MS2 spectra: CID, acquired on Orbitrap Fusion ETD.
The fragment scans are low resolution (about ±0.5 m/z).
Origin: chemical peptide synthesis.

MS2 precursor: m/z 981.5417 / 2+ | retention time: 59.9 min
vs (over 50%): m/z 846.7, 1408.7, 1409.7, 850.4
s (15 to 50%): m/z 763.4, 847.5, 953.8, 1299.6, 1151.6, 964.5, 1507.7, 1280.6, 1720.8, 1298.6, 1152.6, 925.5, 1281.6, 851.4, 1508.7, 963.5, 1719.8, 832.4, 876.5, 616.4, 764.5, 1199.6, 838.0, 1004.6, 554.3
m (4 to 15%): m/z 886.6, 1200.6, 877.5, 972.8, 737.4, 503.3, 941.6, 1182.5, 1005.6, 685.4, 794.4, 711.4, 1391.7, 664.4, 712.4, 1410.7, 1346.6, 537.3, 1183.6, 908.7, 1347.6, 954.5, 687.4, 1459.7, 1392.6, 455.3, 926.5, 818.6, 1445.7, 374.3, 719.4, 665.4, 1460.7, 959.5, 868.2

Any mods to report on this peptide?
None to report.

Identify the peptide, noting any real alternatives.
LNNLVQEFQIFLENLK
Confidence in the match: 99%
Alternatives: none

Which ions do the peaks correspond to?
374.3 -> y3; 455.3 -> b4; 503.3 -> y4; 537.3 -> b5-NH3; 554.3 -> b5; 616.4 -> y5; 664.4 -> b6-H2O; 763.4 -> y6; 764.5 -> y6 13C; 794.4 -> b7-NH3; 868.2 -> y14²⁺; 876.5 -> y7; 877.5 -> y7 13C; 1004.6 -> y8; 1005.6 -> y8 13C; 1151.6 -> y9; 1182.5 -> b10-NH3; 1183.6 -> b10-NH3 13C; 1199.6 -> b10; 1200.6 -> b10 13C; 1280.6 -> y10; 1281.6 -> y10 13C; 1346.6 -> b11; 1347.6 -> b11 13C; 1391.7 -> y11-NH3; 1392.6 -> y11-NH3 13C; 1408.7 -> y11; 1409.7 -> y11 13C; 1459.7 -> b12; 1460.7 -> b12 13C; 1507.7 -> y12; 1508.7 -> y12 13C

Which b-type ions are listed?
b4, b5, b10, b11 and b12.

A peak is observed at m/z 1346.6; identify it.
The identity of the m/z 1346.6 peak is b11: the first 11 residues (LNNLVQEFQIF), charge 1+.

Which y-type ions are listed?
y3, y4, y5, y6, y7, y8, y9, y10, y11, y12 and y14.